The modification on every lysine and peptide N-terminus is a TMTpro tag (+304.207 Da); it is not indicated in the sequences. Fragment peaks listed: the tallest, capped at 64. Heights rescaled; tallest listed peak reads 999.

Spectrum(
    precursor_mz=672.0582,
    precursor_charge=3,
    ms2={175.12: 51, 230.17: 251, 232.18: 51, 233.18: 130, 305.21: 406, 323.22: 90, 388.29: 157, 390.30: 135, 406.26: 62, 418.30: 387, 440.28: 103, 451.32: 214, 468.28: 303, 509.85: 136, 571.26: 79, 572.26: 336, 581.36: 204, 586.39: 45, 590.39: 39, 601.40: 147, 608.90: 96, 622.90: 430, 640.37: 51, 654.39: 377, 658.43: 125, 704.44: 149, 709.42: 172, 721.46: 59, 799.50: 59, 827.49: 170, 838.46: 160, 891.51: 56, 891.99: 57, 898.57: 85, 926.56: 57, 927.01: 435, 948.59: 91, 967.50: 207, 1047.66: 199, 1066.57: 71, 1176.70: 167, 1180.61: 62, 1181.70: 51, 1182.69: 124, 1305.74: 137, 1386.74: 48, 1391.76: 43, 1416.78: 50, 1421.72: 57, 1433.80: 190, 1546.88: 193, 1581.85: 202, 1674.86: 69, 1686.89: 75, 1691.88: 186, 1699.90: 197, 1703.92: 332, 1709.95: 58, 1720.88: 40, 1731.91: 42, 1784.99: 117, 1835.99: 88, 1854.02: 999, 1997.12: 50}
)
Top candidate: YLQEEVNINRK
Confidence in the match: high
Chemical formula: C77[13C]14H150N20[15N]4O26
Monoisotopic mass: 2013.1504 Da
Mass error: +1.2 ppm
Intensity explained: 32%
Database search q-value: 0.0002
Protein's organism: Mus musculus
Measured neutral mass: 2013.153 Da
Order taken from the database: N9-R10
Assignments: intact tag 305.21; a1+ 440.28; y1+ 451.32; b1+ 468.28; b2+ 581.36; y2-NH3+ 590.39; y3-NH3+ 704.44; b3+ 709.42; y3+ 721.46; b4+ 838.46; y5+ 948.59; b5+ 967.50; y6+ 1047.66; b6+ 1066.57; y7+ 1176.70; b7+ 1180.61; y8+ 1305.74; y9-NH3+ 1416.78; y9+ 1433.80; y10+ 1546.88

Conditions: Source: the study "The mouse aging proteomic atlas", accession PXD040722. The sample originates from Mus musculus. Cleavage enzyme: trypsin. Measurements were performed with Orbitrap Fusion Lumos as the instrument.